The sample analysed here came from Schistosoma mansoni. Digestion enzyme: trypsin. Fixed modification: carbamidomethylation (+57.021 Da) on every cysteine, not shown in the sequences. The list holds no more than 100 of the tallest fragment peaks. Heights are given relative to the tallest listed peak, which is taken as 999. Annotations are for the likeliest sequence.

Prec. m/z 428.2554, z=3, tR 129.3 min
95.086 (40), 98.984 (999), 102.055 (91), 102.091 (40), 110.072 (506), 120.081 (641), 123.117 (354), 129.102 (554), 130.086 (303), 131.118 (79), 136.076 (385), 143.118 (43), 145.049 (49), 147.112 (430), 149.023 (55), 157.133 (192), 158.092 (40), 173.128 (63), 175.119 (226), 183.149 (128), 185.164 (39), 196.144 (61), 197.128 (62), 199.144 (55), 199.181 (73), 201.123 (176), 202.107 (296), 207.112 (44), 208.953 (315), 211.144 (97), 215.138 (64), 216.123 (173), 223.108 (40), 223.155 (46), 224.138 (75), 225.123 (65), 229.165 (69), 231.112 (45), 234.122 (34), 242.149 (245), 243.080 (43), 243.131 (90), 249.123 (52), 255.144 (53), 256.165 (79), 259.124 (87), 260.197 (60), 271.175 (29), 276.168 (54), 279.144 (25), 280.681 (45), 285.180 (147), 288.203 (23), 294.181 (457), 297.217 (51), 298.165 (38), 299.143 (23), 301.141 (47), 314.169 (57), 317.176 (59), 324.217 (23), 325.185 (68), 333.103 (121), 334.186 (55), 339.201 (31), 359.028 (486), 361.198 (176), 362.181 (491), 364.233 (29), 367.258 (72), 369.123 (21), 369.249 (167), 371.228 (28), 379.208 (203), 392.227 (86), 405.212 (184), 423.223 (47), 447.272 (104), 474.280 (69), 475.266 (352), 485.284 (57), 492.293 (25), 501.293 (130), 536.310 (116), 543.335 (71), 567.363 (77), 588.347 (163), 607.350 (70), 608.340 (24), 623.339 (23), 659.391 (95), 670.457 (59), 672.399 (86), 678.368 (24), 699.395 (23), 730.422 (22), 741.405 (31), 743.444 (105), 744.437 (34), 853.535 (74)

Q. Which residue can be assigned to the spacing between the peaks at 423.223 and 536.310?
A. The match is leucine or isoleucine (L/I): gap 113.087, residue mass 113.084.

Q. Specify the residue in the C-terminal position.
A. Lysine (K)

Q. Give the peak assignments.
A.
m/z 102.055: Imm-E
m/z 110.072: Imm-H
m/z 120.081: Imm-F
m/z 129.102: y1-H2O
m/z 130.086: y1-NH3
m/z 147.112: y1
m/z 224.138: b2-H2O
m/z 225.123: b2-NH3
m/z 242.149: b2
m/z 256.165: int(LAA)
m/z 276.168: y2-H2O
m/z 294.181: y2
m/z 314.169: int(ALE)
m/z 361.198: b3-H2O
m/z 362.181: b3-NH3
m/z 364.233: int(IHL)
m/z 369.249: int(LLAA)
m/z 379.208: b3
m/z 405.212: y3-H2O
m/z 423.223: y3
m/z 474.280: b4-H2O
m/z 475.266: b4-NH3
m/z 492.293: b4
m/z 536.310: y4
m/z 588.347: b5-NH3
m/z 607.350: y5
m/z 659.391: b6-NH3
m/z 730.422: b7-NH3

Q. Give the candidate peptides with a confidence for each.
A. QIHLLAALEFK (near certain, 99%)

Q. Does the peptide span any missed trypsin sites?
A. Zero missed sites.

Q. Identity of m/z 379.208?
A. The ion b3 gives the peak at m/z 379.208; it corresponds to the first 3 residues (QIH), charge 1+.

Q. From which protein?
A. Adenylate kinase 2 (Smp_061940, A0A3Q0KGQ7), residues 123 to 133.

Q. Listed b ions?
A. b2, b3 and b4.